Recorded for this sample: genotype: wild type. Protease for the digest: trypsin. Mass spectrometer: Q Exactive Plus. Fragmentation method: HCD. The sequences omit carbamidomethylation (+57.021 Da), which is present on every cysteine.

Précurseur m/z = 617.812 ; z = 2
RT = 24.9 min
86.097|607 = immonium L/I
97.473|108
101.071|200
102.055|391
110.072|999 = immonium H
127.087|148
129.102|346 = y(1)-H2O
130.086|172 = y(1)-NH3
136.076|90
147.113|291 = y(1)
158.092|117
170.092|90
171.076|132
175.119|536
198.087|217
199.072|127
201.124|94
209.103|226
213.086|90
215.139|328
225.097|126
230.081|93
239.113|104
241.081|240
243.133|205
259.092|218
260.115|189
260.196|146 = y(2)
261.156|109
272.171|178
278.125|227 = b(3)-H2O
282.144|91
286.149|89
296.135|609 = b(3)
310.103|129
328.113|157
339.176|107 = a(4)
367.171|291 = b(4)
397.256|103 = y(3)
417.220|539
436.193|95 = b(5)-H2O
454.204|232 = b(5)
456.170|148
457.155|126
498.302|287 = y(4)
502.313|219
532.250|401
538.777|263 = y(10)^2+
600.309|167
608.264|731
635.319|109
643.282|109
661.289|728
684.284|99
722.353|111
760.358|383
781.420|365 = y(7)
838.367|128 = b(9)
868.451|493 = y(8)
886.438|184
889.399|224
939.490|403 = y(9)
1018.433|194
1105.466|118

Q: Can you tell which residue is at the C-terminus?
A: Residue: lysine (K).

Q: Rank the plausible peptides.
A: {"ASHASPADTHLK": "firm, 99%"}
Likely interfering peptide: QSEEVEDGGGAR (2+, m/z 617.27): 175.119 is y(1) | 417.220 is y(5) | 532.250 is y(6) | 661.289 is y(7) | 760.358 is y(8) | 889.399 is y(9)